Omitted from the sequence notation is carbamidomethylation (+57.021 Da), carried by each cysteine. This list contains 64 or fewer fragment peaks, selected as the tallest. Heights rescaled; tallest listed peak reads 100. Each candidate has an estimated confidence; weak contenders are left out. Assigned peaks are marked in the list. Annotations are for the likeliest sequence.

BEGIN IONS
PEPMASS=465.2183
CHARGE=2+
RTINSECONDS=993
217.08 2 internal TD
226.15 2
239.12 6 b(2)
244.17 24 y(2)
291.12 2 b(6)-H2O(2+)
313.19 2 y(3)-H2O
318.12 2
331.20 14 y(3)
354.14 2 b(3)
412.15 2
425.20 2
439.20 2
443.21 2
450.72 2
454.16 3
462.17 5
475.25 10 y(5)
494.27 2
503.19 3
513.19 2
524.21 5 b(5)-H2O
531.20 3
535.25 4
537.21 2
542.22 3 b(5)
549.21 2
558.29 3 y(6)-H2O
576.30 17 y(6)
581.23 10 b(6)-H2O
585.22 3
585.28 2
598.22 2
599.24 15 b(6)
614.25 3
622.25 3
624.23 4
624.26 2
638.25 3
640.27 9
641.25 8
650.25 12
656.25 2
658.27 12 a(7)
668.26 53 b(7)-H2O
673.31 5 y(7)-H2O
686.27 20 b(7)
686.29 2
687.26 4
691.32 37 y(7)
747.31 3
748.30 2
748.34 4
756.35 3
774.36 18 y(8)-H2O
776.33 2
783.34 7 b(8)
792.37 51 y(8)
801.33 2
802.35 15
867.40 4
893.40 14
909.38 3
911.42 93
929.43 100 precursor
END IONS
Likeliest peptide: HTDTSGSPK
How sure: very strong
Mods: none; Elemental formula: C37H60N12O16; Precursor error: -3.2 ppm; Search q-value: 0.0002; Protein: Outer membrane protein (CCNA_03609, A0A0H3CCM9); Protein's organism: Caulobacter vibrioides; Precursor neutral mass: 928.422 Da

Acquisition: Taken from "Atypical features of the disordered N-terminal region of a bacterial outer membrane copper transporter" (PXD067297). Organism(s): Caulobacter vibrioides NA1000. The sample: strain: NA1000; medium: PYE. Digestion protease: trypsin. Spectra were acquired on timsTOF Pro.